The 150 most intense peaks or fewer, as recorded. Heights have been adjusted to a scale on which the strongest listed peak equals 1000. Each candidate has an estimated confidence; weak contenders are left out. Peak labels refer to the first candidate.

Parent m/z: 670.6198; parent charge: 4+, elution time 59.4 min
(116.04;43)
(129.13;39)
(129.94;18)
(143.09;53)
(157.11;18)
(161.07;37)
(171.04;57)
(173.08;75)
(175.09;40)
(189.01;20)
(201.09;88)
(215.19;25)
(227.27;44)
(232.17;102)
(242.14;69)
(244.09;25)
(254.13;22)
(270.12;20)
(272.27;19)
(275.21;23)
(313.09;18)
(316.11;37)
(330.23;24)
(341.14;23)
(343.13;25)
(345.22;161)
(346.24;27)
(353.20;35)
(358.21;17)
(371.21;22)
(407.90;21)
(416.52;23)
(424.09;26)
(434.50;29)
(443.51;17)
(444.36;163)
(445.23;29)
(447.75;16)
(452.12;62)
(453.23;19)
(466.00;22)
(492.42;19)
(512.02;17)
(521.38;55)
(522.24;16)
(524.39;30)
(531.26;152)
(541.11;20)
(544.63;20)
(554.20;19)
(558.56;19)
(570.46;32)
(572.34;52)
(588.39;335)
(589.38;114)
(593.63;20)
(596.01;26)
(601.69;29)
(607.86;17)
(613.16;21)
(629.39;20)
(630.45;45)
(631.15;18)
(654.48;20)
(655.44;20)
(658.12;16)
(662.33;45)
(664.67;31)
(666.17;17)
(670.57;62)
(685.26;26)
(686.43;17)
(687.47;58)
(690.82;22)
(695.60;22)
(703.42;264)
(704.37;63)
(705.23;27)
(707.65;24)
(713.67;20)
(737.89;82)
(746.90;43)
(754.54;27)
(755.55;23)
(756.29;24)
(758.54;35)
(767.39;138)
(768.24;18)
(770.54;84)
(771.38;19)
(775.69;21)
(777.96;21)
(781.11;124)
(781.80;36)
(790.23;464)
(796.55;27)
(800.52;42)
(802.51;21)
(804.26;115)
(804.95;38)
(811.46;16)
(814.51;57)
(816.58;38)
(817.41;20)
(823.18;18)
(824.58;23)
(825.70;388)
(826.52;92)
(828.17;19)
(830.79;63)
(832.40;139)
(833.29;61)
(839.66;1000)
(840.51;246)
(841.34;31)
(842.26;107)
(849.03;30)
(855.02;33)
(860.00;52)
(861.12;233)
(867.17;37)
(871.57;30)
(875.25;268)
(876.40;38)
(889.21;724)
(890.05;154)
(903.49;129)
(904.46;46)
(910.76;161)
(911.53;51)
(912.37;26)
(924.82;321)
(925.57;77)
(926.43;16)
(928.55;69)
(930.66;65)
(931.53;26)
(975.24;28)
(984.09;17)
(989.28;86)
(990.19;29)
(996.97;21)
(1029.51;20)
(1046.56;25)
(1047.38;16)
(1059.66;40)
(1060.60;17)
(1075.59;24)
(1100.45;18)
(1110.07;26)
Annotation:
175.09,y1
232.17,y2
345.22,y3
444.36,y4
531.26,y5
588.39,y6
703.42,y7
832.40,y8
903.49,y9
770.54,y23 3+
804.26,y24 3+
861.12,y26 3+
371.21,b4
754.54,b8
790.23,b16 2+
839.66,b17 2+
889.21,b18 2+
924.82,b19 2+
989.28,b20 2+
353.20,b4-H2O
781.11,b16-H2O 2+
129.13,a2
445.23,y4 isotope
589.38,y6 isotope
704.37,y7 isotope
833.29,y8 isotope
904.46,y9 isotope
Best match: VGLTVAGRQPVREGASVVAEDGSVIGR (high, 99%)
Mods: none; Mass error: +1.4 ppm; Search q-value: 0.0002

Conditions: The study covers Rhizobium sp. Leaf68 and Sphingomonas sp. Leaf257. Protein cleavage by trypsin. Instrument used: Orbitrap Fusion. Fragmentation used: HCD. Expect fragment mass errors of up to 0.5 m/z.